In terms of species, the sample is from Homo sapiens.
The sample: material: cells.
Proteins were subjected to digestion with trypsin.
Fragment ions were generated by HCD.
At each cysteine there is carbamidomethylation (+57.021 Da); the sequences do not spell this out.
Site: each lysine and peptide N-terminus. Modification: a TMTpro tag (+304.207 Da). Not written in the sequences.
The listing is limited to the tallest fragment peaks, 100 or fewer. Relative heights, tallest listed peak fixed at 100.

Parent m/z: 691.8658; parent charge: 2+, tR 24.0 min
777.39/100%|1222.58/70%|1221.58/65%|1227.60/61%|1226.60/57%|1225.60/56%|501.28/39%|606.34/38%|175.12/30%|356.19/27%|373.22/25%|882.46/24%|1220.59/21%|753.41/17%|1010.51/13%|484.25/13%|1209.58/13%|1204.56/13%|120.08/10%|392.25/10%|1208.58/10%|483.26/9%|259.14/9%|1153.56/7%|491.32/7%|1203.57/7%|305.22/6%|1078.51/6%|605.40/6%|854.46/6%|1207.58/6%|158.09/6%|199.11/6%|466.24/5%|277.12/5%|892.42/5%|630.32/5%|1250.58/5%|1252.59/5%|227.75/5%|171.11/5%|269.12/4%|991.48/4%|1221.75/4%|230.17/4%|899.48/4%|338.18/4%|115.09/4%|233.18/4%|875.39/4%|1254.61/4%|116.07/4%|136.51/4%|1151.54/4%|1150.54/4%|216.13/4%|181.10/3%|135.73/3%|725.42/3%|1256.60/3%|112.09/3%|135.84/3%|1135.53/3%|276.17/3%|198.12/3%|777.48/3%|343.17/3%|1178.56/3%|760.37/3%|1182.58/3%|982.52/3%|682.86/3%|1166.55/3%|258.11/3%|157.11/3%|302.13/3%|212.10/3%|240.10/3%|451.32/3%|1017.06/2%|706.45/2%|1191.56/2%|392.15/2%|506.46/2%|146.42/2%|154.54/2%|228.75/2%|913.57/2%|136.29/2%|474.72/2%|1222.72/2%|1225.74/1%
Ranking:
1) SVDFEQPTR, probability 99%
Mods: only the fixed ones; Theoretical neutral mass: 1381.7162 Da; Precursor error: +0.6 ppm; Intensity explained: 46%; Bond coverage: 8 of 8; Protein's organism: Homo sapiens; Cleavage: one end was not made by the enzyme; Stretches of unproven order: none
Ion assignments:
m/z 175.12: y1 +R
m/z 276.17: y2 +T
m/z 373.22: y3 +P
m/z 501.28: y4 +Q
m/z 630.32: y5 +E
m/z 777.39: y6 +F
m/z 892.42: y7 +D
m/z 991.48: y8 +V
m/z 392.25: b1 +S
m/z 491.32: b2 +V
m/z 606.34: b3 +D
m/z 753.41: b4 +F
m/z 882.46: b5 +E
m/z 1010.51: b6 +Q
m/z 157.11: y1-H2O
m/z 158.09: y1-NH3
m/z 259.14: y2-NH3
m/z 356.19: y3-NH3
m/z 483.26: y4-H2O
m/z 484.25: y4-NH3
m/z 760.37: y6-NH3
m/z 875.39: y7-NH3
m/z 725.42: a4
m/z 854.46: a5
m/z 982.52: a6
m/z 682.86: precursor-H2O 2+
m/z 171.11: internal PT-CO
m/z 181.10: internal PT-H2O
m/z 199.11: internal PT
m/z 240.10: internal EQ-H2O
m/z 258.11: internal EQ
m/z 277.12: internal FE
m/z 392.15: internal DFE
m/z 112.09: imm R-NH3
m/z 120.08: imm F
m/z 305.22: whole tag